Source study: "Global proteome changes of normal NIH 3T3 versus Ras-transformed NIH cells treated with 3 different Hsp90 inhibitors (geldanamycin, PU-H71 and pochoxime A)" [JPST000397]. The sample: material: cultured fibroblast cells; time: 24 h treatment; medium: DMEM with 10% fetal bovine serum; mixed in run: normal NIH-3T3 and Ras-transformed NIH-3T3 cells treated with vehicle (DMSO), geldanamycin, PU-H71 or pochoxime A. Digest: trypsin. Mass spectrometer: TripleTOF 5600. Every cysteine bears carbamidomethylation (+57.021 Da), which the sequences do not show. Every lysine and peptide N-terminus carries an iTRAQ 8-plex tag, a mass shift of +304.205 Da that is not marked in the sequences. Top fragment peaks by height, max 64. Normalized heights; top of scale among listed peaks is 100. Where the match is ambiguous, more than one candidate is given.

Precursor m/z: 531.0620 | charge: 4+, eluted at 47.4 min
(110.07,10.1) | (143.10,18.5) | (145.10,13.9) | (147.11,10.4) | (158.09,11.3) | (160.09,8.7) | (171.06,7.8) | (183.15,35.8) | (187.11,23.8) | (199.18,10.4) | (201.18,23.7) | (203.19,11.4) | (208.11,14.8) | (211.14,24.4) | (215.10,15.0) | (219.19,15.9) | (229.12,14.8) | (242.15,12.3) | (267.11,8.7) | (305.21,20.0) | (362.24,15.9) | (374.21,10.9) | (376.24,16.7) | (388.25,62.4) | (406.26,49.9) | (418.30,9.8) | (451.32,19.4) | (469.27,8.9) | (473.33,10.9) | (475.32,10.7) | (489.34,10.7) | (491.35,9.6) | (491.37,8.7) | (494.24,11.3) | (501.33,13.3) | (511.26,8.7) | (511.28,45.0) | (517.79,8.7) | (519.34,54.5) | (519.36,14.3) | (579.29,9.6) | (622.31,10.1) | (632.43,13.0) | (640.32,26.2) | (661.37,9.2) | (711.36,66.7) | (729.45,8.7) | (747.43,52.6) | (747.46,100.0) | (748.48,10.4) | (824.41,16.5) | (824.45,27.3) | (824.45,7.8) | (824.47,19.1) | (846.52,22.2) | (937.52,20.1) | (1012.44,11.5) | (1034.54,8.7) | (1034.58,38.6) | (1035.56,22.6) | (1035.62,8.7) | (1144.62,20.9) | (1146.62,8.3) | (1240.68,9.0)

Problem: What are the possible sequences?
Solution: {"TLIDVLQPLIAEHQAR": 0.99}

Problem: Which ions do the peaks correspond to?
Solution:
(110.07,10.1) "imm H" | (143.10,18.5) "?" | (145.10,13.9) "?" | (147.11,10.4) "?" | (158.09,11.3) "?" | (160.09,8.7) "?" | (171.06,7.8) "?" | (183.15,35.8) "?" | (187.11,23.8) "int(DV-CO)" | (199.18,10.4) "?" | (201.18,23.7) "?" | (203.19,11.4) "?" | (208.11,14.8) "?" | (211.14,24.4) "int(PL)" | (215.10,15.0) "int(DV)" | (219.19,15.9) "?" | (229.12,14.8) "int(ID)" | (242.15,12.3) "?" | (267.11,8.7) "int(EH)" | (305.21,20.0) "?" | (362.24,15.9) "?" | (374.21,10.9) "y3+" | (376.24,16.7) "?" | (388.25,62.4) "?" | (406.26,49.9) "b1+" | (418.30,9.8) "?" | (451.32,19.4) "?" | (469.27,8.9) "y8++" | (473.33,10.9) "?" | (475.32,10.7) "?" | (489.34,10.7) "?" | (491.35,9.6) "a2+" | (491.37,8.7) "?" | (494.24,11.3) "y4-NH3+" | (501.33,13.3) "b2-H2O+" | (511.26,8.7) "?" | (511.28,45.0) "y4+" | (517.79,8.7) "y9++" | (519.34,54.5) "b2+" | (519.36,14.3) "?" | (579.29,9.6) "?" | (622.31,10.1) "y5-H2O+" | (632.43,13.0) "b3+" | (640.32,26.2) "y5+" | (661.37,9.2) "int(PLIAEH)" | (711.36,66.7) "y6+" | (729.45,8.7) "b4-H2O+" | (747.43,52.6) "?" | (747.46,100.0) "b4+" | (748.48,10.4) "?" | (824.41,16.5) "?" | (824.45,27.3) "y7+" | (824.45,7.8) "?" | (824.47,19.1) "?" | (846.52,22.2) "b5+" | (937.52,20.1) "y8+" | (1012.44,11.5) "?" | (1034.54,8.7) "?" | (1034.58,38.6) "y9+" | (1035.56,22.6) "?" | (1035.62,8.7) "?" | (1144.62,20.9) "y10-H2O+" | (1146.62,8.3) "?" | (1240.68,9.0) "?"

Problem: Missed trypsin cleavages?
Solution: No.

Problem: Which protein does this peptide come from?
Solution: Tryptophan--tRNA ligase, cytoplasmic (Wars1, P32921), residues 437 to 452.

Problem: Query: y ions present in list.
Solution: y3, y4, y5, y6, y7, y8 and y9.